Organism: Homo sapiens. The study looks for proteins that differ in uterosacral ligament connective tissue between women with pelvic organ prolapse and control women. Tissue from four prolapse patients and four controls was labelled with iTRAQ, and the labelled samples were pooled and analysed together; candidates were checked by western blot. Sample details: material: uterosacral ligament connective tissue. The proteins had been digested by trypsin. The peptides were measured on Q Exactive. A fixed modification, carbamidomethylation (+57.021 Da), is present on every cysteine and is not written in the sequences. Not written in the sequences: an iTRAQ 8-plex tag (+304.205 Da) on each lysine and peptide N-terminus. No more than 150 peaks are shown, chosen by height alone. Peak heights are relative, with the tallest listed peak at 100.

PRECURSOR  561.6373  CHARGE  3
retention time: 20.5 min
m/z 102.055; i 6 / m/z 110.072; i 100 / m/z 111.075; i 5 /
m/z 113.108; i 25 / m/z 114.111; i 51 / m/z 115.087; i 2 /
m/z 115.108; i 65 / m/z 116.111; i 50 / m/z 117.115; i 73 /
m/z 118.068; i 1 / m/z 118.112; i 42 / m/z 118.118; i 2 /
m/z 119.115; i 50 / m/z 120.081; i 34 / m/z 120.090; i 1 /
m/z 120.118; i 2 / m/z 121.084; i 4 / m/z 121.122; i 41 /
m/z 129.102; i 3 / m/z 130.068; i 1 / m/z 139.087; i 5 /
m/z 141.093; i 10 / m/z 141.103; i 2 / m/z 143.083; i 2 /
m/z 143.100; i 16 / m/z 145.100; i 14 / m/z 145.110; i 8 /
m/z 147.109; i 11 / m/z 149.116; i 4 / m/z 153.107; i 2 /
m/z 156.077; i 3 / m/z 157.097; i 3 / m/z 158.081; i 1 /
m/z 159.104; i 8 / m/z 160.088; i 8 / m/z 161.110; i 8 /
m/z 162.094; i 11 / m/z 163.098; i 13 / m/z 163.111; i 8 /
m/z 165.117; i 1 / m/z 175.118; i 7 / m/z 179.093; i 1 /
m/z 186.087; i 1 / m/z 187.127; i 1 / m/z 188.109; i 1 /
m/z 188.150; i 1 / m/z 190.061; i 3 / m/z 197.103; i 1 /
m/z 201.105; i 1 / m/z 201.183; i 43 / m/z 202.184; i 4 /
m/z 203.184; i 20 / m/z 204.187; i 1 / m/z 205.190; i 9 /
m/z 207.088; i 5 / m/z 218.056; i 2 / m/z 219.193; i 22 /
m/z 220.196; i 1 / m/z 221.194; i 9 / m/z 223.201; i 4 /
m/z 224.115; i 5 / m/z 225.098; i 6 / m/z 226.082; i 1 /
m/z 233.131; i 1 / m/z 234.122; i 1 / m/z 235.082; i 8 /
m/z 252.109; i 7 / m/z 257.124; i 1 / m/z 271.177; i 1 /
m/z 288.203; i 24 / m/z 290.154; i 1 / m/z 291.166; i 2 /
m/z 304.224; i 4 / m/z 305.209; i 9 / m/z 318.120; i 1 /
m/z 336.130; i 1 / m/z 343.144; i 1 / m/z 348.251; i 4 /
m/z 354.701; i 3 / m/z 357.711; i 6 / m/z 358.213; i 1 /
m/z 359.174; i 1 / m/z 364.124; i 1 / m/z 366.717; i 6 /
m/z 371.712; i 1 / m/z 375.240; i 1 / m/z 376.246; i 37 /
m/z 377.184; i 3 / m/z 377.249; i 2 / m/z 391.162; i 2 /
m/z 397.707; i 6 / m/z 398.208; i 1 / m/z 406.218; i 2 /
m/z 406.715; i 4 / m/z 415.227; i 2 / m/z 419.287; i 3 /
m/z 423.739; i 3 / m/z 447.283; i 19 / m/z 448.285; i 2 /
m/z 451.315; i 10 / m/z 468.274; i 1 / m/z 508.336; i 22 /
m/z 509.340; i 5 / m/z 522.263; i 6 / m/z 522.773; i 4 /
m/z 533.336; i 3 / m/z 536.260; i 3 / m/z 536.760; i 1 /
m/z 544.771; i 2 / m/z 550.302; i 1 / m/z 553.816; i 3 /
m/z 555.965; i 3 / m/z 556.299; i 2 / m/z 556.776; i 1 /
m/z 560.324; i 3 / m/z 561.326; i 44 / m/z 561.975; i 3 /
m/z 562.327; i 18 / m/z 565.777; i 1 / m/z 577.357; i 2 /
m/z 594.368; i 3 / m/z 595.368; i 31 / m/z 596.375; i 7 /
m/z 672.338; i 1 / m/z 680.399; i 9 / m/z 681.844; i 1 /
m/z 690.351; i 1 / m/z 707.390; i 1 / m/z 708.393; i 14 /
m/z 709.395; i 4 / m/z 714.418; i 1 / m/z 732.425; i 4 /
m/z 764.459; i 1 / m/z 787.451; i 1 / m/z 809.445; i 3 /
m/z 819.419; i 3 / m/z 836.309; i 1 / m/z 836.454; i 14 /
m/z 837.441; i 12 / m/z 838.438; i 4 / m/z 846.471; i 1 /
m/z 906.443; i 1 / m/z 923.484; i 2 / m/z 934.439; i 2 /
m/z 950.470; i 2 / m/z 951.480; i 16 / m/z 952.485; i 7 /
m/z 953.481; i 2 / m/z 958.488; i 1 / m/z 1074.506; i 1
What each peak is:
- 451.315: y1 +K
- 508.336: y2 +G
- 595.368: y3 +S
- 732.425: y4 +H
- 366.717: y4++
- 846.471: y5 +N
- 423.739: y5++
- 376.246: b1 +A
- 447.283: b2 +A
- 708.393: b4 +NF
- 837.441: b5 +E
- 951.480: b6 +N
- 544.771: b7++ +H
- 577.357: y3-H2O
- 714.418: y4-H2O
- 357.711: y4-H2O++
- 415.227: y5-NH3++
- 958.488: y6-NH3
- 819.419: b5-H2O
- 536.260: b7-NH3++
- 348.251: a1
- 419.287: a2
- 533.336: a3
- 680.399: a4
- 809.445: a5
- 923.484: a6
- 555.965: precursor-NH3+++
- 186.087: AN internal
- 197.103: HS-CO internal
- 207.088: HS-H2O internal
- 224.115: NH-CO internal
- 225.098: HS internal
- 252.109: NH internal
- 102.055: imm. E
- 110.072: imm. H
- 305.209: whole tag
- 113.108: reporter ion
- 114.111: reporter ion
- 115.108: reporter ion
- 116.111: reporter ion
- 117.115: reporter ion
- 118.112: reporter ion
- 118.118: reporter ion
- 119.115: reporter ion
- 120.118: reporter ion
- 121.122: reporter ion
- 111.075: imm. H isotope
- 358.213: y4-H2O++ isotope
- 377.249: b1 isotope
- 448.285: b2 isotope
- 509.340: y2 isotope
- 536.760: b7-NH3++ isotope
- 556.299: precursor-NH3+++ isotope
- 596.375: y3 isotope
- 709.395: b4 isotope
- 838.438: b5 isotope
- 952.485: b6 isotope
- 953.481: b6 2nd isotope
Candidate: AANFENHSGK
Assignment confidence: secure
Elemental formula: C59[13C]14H115N21[15N]2O22 | Calculated monoisotopic mass: 1681.8997 Da | Precursor error: -5.7 ppm | Explained intensity: 61% | Bond coverage: 8 of 9 | Source protein: Vinculin (VCL, P18206) | Measured neutral mass: 1681.890 Da | Order taken from the database: N3-F4